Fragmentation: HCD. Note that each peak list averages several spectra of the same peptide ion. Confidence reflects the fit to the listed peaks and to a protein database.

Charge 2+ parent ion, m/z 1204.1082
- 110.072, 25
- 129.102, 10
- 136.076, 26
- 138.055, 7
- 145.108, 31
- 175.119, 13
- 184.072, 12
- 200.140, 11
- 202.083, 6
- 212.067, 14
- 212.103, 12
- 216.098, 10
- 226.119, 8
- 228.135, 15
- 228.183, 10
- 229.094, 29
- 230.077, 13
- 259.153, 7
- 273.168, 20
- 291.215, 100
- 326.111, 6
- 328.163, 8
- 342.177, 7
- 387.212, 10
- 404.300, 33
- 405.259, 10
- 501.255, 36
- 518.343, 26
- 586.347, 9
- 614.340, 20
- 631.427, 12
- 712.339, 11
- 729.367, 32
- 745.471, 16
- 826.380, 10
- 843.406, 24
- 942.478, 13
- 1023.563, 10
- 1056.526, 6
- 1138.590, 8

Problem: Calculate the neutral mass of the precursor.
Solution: Neutral mass = 2 × (m/z − 1.00728) = 2406.202 Da.

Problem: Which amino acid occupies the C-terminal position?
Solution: Lysine (K)

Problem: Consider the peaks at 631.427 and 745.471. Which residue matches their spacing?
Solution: The distance between the peaks is 114.044, which fits the residue mass of asparagine (N), 114.043.

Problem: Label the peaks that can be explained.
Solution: 136.08 is imm. Y, 145.11 is tag ion, 200.14 is internal-NL-28, 202.08 is internal-DN-28, 228.14 is internal-NL, 229.09 is internal-NN, 230.08 is internal-DN, 273.17 is b1, 291.22 is y1, 328.16 is internal-NVN, 342.18 is internal-NNL, 387.21 is b2, 404.30 is y2, 501.26 is b3, 518.34 is y3, 586.35 is a4, 614.34 is b4, 631.43 is y4, 712.34 is b5-17, 729.37 is b5, 745.47 is y5, 826.38 is b6-17, 843.41 is b6, 942.48 is b7, 1023.56 is y7, 1056.53 is b8, 1138.59 is y8

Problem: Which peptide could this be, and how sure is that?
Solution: (+144.10)-QNNLDNVNNVDYDNLNIK(+144.10), probability 99%